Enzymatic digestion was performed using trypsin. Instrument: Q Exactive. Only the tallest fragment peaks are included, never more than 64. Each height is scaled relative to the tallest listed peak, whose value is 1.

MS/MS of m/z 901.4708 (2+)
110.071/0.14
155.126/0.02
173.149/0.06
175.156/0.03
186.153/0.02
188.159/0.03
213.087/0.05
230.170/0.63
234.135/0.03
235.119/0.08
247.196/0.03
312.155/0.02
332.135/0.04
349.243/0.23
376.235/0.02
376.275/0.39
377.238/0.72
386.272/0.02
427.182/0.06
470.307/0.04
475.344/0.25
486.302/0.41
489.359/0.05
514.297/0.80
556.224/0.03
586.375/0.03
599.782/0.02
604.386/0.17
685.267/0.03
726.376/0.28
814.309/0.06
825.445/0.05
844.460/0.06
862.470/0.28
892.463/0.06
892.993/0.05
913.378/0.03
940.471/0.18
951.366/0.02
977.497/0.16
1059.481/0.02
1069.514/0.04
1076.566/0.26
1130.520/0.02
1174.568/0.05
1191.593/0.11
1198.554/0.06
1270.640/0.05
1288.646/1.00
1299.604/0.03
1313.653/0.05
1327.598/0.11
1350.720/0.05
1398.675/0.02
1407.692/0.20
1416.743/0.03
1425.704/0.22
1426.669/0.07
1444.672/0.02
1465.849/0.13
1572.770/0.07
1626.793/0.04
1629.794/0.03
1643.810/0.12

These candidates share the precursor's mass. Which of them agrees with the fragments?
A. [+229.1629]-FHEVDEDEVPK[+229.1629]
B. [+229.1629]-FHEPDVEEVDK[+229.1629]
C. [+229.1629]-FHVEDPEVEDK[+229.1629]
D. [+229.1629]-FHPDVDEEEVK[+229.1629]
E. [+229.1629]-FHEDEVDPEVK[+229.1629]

[+229.1629]-FHPDVDEEEVK[+229.1629], listed as D. Matched b and y ions per candidate: 6 for A, 6 for B, 6 for C, 19 for D and 11 for E.

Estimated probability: 99%
Interpreted peaks: 1288.646 (y9); 514.297 (b2); 377.238 (b1); 230.170 (tag ion); 486.302 (a2); 376.275 (y1); 726.376 (b4); 862.470 (y5); 1076.566 (y7); 475.344 (y2); 349.243 (a1); 1425.704 (y10); 1407.692 (y10-H2O); 940.471 (b6); 604.386 (y3); 977.497 (y6); 110.071 (Imm-H); 1327.598 (b9); 1191.593 (y8); 235.119 (internal HP); 1426.669 (b10); 892.463 (prec-H2O++); 1198.554 (b8); 427.182 (internal PDVD); 844.460 (y5-H2O); 1270.640 (y9-H2O); 213.087 (internal PD); 825.445 (b5); 1174.568 (y8-NH3); 1069.514 (b7); 685.267 (internal PDVDEE); 1299.604 (a9); 586.375 (y3-H2O); 556.224 (internal PDVDE); 312.155 (internal PDV); 1398.675 (a10); 599.782 (b8++)